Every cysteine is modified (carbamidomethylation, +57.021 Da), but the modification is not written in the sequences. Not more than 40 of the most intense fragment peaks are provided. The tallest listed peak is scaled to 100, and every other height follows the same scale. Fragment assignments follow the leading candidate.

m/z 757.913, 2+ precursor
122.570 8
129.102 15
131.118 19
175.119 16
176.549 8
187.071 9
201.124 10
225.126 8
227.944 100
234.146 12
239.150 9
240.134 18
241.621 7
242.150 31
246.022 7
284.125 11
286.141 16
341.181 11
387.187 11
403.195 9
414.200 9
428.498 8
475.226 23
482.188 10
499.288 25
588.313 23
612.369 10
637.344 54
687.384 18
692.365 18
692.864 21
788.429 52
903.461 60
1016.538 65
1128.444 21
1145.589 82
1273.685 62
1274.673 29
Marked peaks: y10 = 1145.589; y9 = 1016.538; y11 = 1273.685; y8 = 903.461; y11^2+ = 637.344; y7 = 788.429; b2 = 242.150; b4 = 499.288; y4 = 475.226; y5 = 588.313; y12-NH3^2+ = 692.864; y12-H2O^2+ = 692.365; y6 = 687.384; y1 = 175.119; b5 = 612.369; internal TV = 201.124; internal IGQD = 414.200; b2-NH3 = 225.126
Possible sequences:
#1 IQKELDTVIGQDR	almost certain, 99%
Molecular formula: C64H111N19O23
Matched intensity: 63%
Cleavages seen: 9 of 12
Protein: unspecific monooxygenase (GW7_17486, G5AW16)
Observed mass: 1513.811 Da
Residues whose order the peaks leave open: I1-Q2, G10-D12

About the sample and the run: Organisms in this study: Mus musculus and Heterocephalus glaber. Recorded for this sample: extract: in-gel tryptic digest. The digesting enzyme was trypsin. The peptide ions were fragmented by HCD; the mass spectrometer was Orbitrap Exploris 480.